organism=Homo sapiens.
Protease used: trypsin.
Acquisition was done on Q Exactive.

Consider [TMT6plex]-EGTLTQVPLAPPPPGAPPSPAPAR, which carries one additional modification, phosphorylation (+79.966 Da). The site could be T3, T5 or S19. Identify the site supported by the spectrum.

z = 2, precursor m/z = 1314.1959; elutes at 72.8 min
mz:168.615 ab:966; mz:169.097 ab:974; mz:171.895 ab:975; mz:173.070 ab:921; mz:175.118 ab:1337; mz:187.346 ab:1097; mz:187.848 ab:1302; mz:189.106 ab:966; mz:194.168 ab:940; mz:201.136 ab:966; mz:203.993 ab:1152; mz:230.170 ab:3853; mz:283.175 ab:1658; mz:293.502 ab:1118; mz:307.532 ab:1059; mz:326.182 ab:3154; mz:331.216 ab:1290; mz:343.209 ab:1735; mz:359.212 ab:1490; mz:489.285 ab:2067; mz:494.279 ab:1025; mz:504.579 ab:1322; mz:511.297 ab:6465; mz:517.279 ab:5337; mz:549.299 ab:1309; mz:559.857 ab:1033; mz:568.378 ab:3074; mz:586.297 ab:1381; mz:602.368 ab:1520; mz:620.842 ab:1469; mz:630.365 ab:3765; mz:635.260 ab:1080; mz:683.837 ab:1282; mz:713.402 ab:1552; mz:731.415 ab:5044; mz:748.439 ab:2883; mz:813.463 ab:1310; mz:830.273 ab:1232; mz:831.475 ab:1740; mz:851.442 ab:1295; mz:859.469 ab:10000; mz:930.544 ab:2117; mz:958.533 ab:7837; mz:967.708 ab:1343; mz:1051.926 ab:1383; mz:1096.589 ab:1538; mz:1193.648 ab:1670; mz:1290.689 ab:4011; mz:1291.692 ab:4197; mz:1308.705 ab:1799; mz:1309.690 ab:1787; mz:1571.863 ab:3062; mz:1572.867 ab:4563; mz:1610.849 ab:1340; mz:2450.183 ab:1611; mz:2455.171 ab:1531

Checked against b5 at 731.415, b6 at 859.469 and b7 at 958.533: S19 fits, no fit for T5. A modification at S19 accounts for b3 at 517.279, b6 at 859.469 and b7 at 958.533, whereas one at T3 does not. Localized to S19: [TMT6plex]-EGTLTQVPLAPPPPGAPPS[Phospho]PAPAR.

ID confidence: 99%
Peak labels: 175.12: y1 | 343.21: y3 | 511.30: y5 | 359.21: b1 | 517.28: b3 | 630.37: b4 | 731.42: b5 | 859.47: b6 | 958.53: b7 | 326.18: y3-17 | 1096.59: y12-98 | 1193.65: y13-98 | 1290.69: y14-98 | 1571.86: y17-98 | 713.40: b5-18 | 331.22: a1 | 489.29: a3 | 602.37: a4 | 831.48: a6 | 930.54: a7 | 169.10: internal AP | 230.17: whole tag | 1291.69: y14-98+i | 1572.87: y17-98+i